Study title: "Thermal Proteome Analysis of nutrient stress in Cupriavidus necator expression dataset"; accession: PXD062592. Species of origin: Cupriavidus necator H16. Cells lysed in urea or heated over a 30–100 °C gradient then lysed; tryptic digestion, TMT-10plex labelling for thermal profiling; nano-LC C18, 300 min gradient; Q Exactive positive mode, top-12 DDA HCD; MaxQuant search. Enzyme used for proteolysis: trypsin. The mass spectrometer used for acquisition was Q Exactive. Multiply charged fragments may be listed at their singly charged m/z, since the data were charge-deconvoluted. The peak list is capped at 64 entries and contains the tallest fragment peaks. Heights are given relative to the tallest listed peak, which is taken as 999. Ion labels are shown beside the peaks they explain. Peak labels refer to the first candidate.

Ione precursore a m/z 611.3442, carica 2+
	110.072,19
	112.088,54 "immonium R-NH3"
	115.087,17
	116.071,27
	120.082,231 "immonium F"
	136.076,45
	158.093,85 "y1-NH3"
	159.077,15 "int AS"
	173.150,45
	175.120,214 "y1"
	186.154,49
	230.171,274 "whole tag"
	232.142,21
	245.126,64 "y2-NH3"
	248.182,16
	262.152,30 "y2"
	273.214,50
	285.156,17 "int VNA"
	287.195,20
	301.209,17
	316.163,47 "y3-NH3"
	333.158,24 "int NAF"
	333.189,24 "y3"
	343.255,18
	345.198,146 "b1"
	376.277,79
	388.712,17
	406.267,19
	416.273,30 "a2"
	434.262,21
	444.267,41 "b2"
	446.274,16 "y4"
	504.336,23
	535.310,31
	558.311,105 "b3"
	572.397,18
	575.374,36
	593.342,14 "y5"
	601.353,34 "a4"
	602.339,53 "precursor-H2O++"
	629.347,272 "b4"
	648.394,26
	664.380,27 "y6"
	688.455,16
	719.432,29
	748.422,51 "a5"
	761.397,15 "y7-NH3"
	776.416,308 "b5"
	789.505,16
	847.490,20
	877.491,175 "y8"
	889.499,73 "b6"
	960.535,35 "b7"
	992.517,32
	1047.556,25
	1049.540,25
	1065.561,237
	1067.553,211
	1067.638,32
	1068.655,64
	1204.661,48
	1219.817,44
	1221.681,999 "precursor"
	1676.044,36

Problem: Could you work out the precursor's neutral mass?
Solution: Taking the proton mass 1.00728 off the m/z and then multiplying by 2 gives 1220.674 Da.

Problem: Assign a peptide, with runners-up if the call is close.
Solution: (tmt)-DVNAFIASR (very high, 99%)

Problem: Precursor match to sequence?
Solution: Error in ppm: +1.8 (calculated m/z 611.3431).

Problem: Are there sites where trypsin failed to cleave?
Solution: Count: 0.

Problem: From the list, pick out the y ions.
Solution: y1, y2, y3, y4, y5, y6 and y8.